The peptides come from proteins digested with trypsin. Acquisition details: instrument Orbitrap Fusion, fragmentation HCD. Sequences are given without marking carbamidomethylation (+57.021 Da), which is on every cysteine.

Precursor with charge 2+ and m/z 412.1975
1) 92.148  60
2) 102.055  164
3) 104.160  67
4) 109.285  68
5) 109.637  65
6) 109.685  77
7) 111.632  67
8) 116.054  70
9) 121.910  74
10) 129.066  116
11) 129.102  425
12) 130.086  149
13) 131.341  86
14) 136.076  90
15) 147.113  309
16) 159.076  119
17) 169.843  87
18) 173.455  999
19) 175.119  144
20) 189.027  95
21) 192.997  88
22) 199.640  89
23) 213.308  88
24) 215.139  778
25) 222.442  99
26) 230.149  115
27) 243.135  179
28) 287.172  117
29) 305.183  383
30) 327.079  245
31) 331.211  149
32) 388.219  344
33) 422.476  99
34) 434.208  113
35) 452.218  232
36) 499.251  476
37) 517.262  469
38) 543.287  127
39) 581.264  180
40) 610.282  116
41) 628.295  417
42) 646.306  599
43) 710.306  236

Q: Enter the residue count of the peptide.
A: Peptide length = 7 residues.

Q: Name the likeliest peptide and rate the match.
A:
  LEEM[Oxidation]GTK	99%

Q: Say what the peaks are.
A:
E immonium 102.055
y1-H2O 129.102
y1-NH3 130.086
y1 147.113
a2 215.139
y2-H2O 230.149
b2 243.135
y3-H2O 287.172
y3 305.183
y4-CH4SO 388.219
y4-H2O 434.208
y4 452.218
y5-CH4SO 517.262
y5 581.264
y6-CH4SO 646.306
y6 710.306

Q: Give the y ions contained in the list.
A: y1, y3, y4, y5 and y6.

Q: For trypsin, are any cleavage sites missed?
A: There are none.